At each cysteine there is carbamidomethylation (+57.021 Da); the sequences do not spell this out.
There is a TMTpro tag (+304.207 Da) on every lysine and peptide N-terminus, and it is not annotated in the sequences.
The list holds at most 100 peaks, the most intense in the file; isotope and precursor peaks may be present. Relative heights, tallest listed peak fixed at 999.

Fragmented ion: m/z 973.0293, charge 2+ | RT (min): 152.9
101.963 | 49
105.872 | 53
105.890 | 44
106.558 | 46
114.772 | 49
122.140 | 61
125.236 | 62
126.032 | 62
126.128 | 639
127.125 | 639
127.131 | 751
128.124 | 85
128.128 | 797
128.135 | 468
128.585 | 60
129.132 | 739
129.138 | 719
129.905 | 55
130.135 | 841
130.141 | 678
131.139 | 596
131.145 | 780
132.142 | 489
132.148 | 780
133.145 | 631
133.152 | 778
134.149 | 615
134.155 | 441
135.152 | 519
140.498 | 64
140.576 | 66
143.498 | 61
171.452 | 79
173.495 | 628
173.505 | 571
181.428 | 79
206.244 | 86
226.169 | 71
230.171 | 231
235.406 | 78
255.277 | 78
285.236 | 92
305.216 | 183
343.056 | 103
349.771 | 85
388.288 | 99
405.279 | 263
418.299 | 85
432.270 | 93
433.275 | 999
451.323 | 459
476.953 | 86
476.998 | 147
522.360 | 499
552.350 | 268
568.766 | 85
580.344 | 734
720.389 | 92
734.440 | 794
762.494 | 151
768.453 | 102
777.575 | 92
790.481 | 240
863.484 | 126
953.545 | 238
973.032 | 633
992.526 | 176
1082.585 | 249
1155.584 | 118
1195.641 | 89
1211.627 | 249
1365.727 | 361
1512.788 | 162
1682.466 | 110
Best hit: QFPLYEEPDAK [99%]
Error: -2.5 ppm | Share of listed intensity explained: 82% | Backbone bonds with an ion: 8 of 10 | Protein match: A-kinase anchor protein 8 (Akap8, Q9DBR0) | Neutral mass: 1944.044 Da | Order not fixed by the main ion series: P3-L4, P8-D9
Marked peaks:
451.323 → y1
522.360 → y2
734.440 → y4
863.484 → y5
992.526 → y6
1155.584 → y7
1365.727 → y9
1512.788 → y10
433.275 → b1
580.344 → b2
790.481 → b4
953.545 → b5
1082.585 → b6
1211.627 → b7
405.279 → a1
552.350 → a2
973.032 → prec 2+
305.216 → cleaved tag
126.128 → tag reporter
127.125 → tag reporter
127.131 → tag reporter
128.124 → tag reporter
128.128 → tag reporter
128.135 → tag reporter
129.132 → tag reporter
129.138 → tag reporter
130.135 → tag reporter
130.141 → tag reporter
131.139 → tag reporter
131.145 → tag reporter
132.142 → tag reporter
132.148 → tag reporter
133.145 → tag reporter
133.152 → tag reporter
134.149 → tag reporter
134.155 → tag reporter
135.152 → tag reporter

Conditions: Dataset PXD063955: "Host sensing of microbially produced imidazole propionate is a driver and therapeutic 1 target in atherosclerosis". The biological material was derived from Mus musculus. Protein cleavage by trypsin. Spectra were acquired by HCD fragmentation; the instrument was Orbitrap Fusion.